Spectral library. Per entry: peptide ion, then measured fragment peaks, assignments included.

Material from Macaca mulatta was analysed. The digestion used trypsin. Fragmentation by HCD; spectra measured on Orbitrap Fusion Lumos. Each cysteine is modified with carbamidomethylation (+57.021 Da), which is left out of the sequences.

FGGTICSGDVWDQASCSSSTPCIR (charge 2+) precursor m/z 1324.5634
168.0656	126	?
175.1190	109	y1
178.2008	142	?
178.2209	317	?
178.2357	39	?
186.0759	139	?
195.4463	36	?
204.0868	232	?
238.9491	44	?
262.1189	76	b3
288.2015	59	y2
290.0881	116	?
308.1019	38	?
311.1686	56	?
329.1858	43	?
335.1713	52	a4
345.1564	250	b4-H2O
359.1576	48	int. SGDV
363.1660	148	b4
366.1374	127	?
420.1174	126	int. CSGD
430.2462	48	?
448.2521	165	?
458.2393	148	b5-H2O
528.2634	57	y4-NH3
545.2867	999	y4
545.3760	34	?
618.2651	64	b6-H2O
646.3344	171	y5
705.2816	75	?
713.8737	49	?
733.3627	210	y6
820.4009	258	y7
863.3433	67	?
877.3539	54	b9-H2O
895.3620	168	b9
896.3546	72	?
907.4331	286	y8
976.4243	147	b10-H2O
994.4340	99	b10
1067.4611	387	y9
1068.4498	85	?
1136.4993	97	?
1154.4949	698	y10
1162.4946	54	b11-H2O
1225.5298	553	y11
1295.5472	70	b12
1336.5531	96	y12-NH3
1353.5854	520	y12
1468.6129	771	y13
1631.6962	84	?
1637.6985	96	?
1654.6929	867	y14
1753.7640	174	y15
1868.7885	112	y16
1925.8188	285	y17
Certainty: 0.99

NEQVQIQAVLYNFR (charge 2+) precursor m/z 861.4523
175.1199	63	y1
178.2124	699	?
187.1447	66	?
200.1386	47	int. QV-CO
216.0974	79	a2
228.1359	102	int. QV
244.0926	222	b2
261.1215	95	?
322.1873	42	y2
339.1674	150	?
354.1408	54	b3-H2O
355.1273	127	b3-NH3
356.1926	86	int. QVQ
372.1527	701	b3
385.1736	56	?
436.2308	123	y3
452.2526	54	?
471.2224	175	b4
582.2538	56	b5-NH3
599.2913	294	y4
695.3486	61	?
712.3769	446	y5
811.4485	227	y6
820.8957	61	?
882.4839	420	y7
993.5091	113	b9-NH3
1010.5421	999	b9
1123.6256	592	b10
1234.6439	99	y10-NH3
1251.6864	978	y10
1350.7532	367	y11
1478.8052	116	y12
Certainty: 0.99